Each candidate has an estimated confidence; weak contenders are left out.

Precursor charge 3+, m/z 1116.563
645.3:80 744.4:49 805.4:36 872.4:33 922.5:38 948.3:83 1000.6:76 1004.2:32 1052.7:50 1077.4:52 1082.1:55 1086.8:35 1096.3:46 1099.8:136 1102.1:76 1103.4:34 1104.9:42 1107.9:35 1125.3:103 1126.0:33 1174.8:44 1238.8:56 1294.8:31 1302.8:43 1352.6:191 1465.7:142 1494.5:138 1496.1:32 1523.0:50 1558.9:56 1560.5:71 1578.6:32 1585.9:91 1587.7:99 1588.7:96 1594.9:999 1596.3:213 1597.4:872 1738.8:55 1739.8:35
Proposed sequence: (tmtpro)-GGPEVQQVPAGERPLWFIC(cam)SGMGTQWR (99%)
Monoisotopic mass: 3346.6664 Da
Intensity explained: 32%
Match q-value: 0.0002
From protein: Fatty acid synthase (FASN, P49327)
Position in protein: 478-504
Protein's organism: Homo sapiens
Neutral mass: 3346.667 Da
Ion assignments:
922.5	y8
1738.8	y14
948.3	y15 2+
1174.8	y20 2+
1238.8	y21 2+
1302.8	y22 2+
1352.6	y23 2+
1465.7	y25 2+
645.3	b4
744.4	b5
872.4	b6
1000.6	b7
1099.8	b8
805.4	b13 2+
1494.5	b25 2+
1587.7	b26 2+
1125.3	y19 2+ or b18-NH3 2+
1739.8	y14 isotope

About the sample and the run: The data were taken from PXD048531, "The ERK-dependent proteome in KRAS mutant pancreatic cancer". Sample: Homo sapiens. Sample conditions: material: cultured cells; health: pancreatic ductal adenocarcinoma (KRAS mutant); extract: total peptides (global proteome); multiplexed conditions: SCH772984 1 uM vs vehicle (DMSO), 1 h and 24 h; fraction: 16. Proteins were cut into peptides with trypsin. Instrument: Orbitrap Fusion Lumos (fragmentation by CID). Fragment m/z values are accurate only to about 0.5.